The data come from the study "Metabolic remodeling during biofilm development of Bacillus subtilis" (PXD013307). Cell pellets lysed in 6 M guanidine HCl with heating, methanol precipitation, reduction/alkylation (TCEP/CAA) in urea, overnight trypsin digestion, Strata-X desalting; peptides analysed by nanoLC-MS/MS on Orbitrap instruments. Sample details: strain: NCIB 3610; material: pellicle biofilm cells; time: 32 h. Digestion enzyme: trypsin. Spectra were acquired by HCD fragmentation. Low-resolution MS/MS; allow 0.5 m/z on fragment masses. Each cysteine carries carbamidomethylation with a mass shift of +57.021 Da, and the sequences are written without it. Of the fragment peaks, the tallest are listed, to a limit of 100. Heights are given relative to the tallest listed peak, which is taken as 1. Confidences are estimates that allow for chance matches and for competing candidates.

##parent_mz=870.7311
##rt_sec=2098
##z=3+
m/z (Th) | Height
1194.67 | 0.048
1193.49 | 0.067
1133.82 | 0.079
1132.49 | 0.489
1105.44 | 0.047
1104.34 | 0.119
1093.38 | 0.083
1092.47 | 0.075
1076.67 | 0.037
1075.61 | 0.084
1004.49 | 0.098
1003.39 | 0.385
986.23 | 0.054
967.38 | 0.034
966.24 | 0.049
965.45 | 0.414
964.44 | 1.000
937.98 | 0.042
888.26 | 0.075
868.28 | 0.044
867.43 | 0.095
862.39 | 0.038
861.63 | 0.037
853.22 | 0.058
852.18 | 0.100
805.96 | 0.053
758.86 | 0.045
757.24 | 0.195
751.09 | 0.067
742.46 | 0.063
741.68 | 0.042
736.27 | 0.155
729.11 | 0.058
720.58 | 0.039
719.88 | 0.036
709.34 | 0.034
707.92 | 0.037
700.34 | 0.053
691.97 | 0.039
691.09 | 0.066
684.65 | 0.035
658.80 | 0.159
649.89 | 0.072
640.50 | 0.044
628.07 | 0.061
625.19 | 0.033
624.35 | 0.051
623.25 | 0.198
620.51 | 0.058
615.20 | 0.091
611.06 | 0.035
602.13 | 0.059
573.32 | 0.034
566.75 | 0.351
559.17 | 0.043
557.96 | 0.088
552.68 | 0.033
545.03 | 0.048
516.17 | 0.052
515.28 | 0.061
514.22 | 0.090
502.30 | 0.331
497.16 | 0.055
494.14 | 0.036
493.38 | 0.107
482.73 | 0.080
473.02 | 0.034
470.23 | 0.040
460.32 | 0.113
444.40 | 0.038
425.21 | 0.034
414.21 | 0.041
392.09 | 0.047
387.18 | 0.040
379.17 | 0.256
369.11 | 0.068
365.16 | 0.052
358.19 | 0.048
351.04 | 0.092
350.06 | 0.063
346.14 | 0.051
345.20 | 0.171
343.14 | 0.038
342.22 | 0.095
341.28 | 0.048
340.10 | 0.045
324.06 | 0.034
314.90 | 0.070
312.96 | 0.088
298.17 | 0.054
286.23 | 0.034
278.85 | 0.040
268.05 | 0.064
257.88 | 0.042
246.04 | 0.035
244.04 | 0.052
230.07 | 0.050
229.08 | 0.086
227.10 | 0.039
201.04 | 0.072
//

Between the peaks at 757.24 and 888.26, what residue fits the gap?
The peaks are 131.02 apart, matching methionine (M) with residue mass 131.04.

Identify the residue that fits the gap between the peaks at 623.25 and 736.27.
The spacing of 113.02 matches leucine or isoleucine (L/I), whose residue mass is 113.08.

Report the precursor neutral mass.
Neutral mass: 2609.171 Da; formula: (m/z − 1.00728) × 3.

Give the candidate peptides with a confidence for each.
RYGHNEMDEPSTTQPMLYDAVR (prob. 0.99)

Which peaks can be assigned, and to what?
345.20: y3, 460.32: y4, 623.25: y5, 736.27: y6, 867.43: y7, 964.44: y8, 1092.47: y9, 1193.49: y10, 514.22: b4, 757.24: b6, 379.17: b6 2+, 888.26: b7, 1003.39: b8, 502.30: b8 2+, 1132.49: b9, 566.75: b9 2+, 615.20: b10 2+, 658.80: b11 2+, 709.34: b12 2+, 497.16: b4-NH3, 1104.34: a9, 624.35: y5 13C, 868.28: y7 13C, 965.45: y8 13C, 1004.49: b8 13C, 1194.67: y10 13C

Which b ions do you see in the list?
b4, b6, b7, b8, b9, b10, b11 and b12.

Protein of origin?
2-oxoglutarate dehydrogenase E1 component (odhA, P23129), residues 462 to 483.

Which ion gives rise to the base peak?
For m/z 964.44, the assignment is y8: the last 8 residues (PMLYDAVR), charge 1+.

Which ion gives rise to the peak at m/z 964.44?
Ion: y8. m/z: 964.44. Corresponds to the last 8 residues (PMLYDAVR), charge 1+.